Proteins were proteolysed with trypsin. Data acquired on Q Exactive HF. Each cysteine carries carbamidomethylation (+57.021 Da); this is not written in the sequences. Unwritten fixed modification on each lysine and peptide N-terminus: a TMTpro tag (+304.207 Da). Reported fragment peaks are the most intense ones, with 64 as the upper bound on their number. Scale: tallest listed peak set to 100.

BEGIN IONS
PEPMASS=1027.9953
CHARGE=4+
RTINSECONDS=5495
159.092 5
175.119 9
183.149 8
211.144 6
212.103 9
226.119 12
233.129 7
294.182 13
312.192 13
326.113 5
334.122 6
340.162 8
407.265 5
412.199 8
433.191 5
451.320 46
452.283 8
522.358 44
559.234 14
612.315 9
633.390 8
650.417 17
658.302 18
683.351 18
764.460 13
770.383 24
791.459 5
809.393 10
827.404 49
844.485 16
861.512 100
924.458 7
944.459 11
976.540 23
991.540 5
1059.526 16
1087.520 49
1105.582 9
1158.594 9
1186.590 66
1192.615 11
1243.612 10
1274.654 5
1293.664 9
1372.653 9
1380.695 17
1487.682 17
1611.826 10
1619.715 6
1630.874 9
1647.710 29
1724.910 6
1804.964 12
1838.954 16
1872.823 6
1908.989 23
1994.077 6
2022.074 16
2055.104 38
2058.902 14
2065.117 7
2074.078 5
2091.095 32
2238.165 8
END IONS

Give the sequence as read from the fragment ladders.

The precursor ion (m/z 1027.9953, charge 4+) has a neutral mass of 4107.952 Da.

Stepping through the y ions from the C-terminus, beginning from water plus a proton (19.018):
y1 451.320: +432.302 = K(+304.21)
y2 522.358: +71.038 = A
y3 650.417: +128.059 = Q
y4 764.460: +114.043 = N
y5 861.512: +97.052 = P
y6 976.540: +115.028 = D
y7 1105.582: +129.042 = E
y8 1192.615: +87.033 = S
y9 1293.664: +101.049 = T
y10 1380.695: +87.031 = S
y? 1804.964: +424.269 = a gap of unknown composition
Step from the last y ion to MH+: 2304.00 = a gap of unknown composition

b ions in order from the N-terminus, measured from a proton (1.007):
b1 452.283: +451.276 = F with the terminal +304.21
b2 612.315: +160.032 = C(+57.02)
b3 683.351: +71.036 = A
b4 770.383: +87.032 = S
b5 827.404: +57.021 = G
b6 924.458: +97.054 = P
b7 1087.520: +163.062 = Y
b8 1186.590: +99.070 = V
b9 1243.612: +57.022 = G
b10 1372.653: +129.041 = E
b11 1487.682: +115.029 = D
b12 1647.710: +160.028 = C(+57.02)
b14 1872.823: +225.113 = maybe P + Q; order not shown
b15 2058.902: +186.079 = W

From b 2058.902, y 1804.964 and the neutral mass: 246.10 = maybe M(+15.99) + V; order not shown

That gives FCASGPYVGEDC[225.113 Da]W[246.10 Da][424.269 Da]STSEDPNQAK; these steps do not settle the rest.

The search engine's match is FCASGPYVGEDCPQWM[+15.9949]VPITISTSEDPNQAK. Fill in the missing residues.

PQ weighs 225.111, for the gap of 225.113.
M[+15.9949]V weighs 246.104, for the gap of 246.10.
PITI weighs 424.269, for the gap of 424.269.
Its calculated mass is 4107.951 Da, and the precursor gives 4107.952.

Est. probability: 0.99
Ion assignments: 451.320: y1, 522.358: y2, 650.417: y3, 764.460: y4, 861.512: y5, 976.540: y6, 1105.582: y7, 1192.615: y8, 1293.664: y9, 1380.695: y10, 1804.964: y14, 452.283: b1, 612.315: b2, 683.351: b3, 770.383: b4, 827.404: b5, 924.458: b6, 1087.520: b7, 1186.590: b8, 1243.612: b9, 1372.653: b10, 1487.682: b11, 1647.710: b12, 1872.823: b14, 2058.902: b15, 633.390: y3-NH3, 844.485: y5-NH3, 809.393: b5-H2O, 1059.526: a7, 1158.594: a8, 1619.715: a12, 183.149: internal PI-CO, 211.144: internal PI, 212.103: internal PN, 226.119: internal PQ, 294.182: internal PIT-H2O, 312.192: internal PIT, 334.122: internal WM[+15.9949], 340.162: internal PNQ, 412.199: internal PQW, 433.191: internal WM[+15.9949]V, 559.234: internal PQWM[+15.9949], 658.302: internal PQWM[+15.9949]V, 159.092: imm W